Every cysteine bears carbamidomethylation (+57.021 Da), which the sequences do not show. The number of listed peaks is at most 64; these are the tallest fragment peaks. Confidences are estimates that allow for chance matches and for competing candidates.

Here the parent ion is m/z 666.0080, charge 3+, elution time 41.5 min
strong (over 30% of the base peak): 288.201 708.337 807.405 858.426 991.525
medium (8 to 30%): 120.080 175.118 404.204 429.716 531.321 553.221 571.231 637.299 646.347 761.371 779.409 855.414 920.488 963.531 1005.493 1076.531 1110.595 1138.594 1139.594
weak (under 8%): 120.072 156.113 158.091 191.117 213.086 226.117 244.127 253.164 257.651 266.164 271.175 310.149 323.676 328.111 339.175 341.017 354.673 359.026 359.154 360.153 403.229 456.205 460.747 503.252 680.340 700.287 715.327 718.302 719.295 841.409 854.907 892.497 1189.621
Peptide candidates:
1) (pyro)-QARPGSGAVLAFPDDKDLR [0.99]
Modifications: cyclisation to pyroglutamate on the N-terminus; Chemical formula: C87H138N26O28; Calculated monoisotopic mass: 1995.0174 Da; Matched intensity: 96%; Backbone bonds with an ion: 13 of 18; Source protein: Kinesin-like protein KIF25 (KIF25, Q9UIL4); Species: Homo sapiens; Observed mass: 1995.002 Da; Stretches of unproven order: Q1-R3, P4-G7
Annotated peaks:
- imm F, 120.080
- y1-NH3, 158.091
- y1, 175.118
- internal-PD, 213.086
- internal-DK, 244.127
- y4-NH3 2+, 257.651
- y4 2+, 266.164
- y2-NH3, 271.175
- y2, 288.201
- b7-H2O 2+, 310.149
- y5 2+, 323.676
- internal-PDD, 328.111
- b3, 339.175
- b8 2+, 354.673
- internal-DDK, 359.154
- internal-FPD, 360.153
- y3, 403.229
- b9 2+, 404.204
- y7 2+, 429.716
- internal-PDDK, 456.205
- b10 2+, 460.747
- y8 2+, 503.252
- y4, 531.321
- internal-PDDKD, 571.231
- b7, 637.299
- y5, 646.347
- a8, 680.340
- b8, 708.337
- y6, 761.371
- a9, 779.409
- b9, 807.405
- b17 2+, 854.907
- b17 2+ isotope, 855.414
- y7, 858.426
- a10, 892.497
- b10, 920.488
- a11, 963.531
- b11, 991.525
- y8, 1005.493
- y9, 1076.531
- a12, 1110.595
- b12, 1138.594
- b12 isotope, 1139.594
- y10, 1189.621

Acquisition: The origin of the sample is Homo sapiens. Enzyme used for proteolysis: trypsin. Fragmentation method: HCD.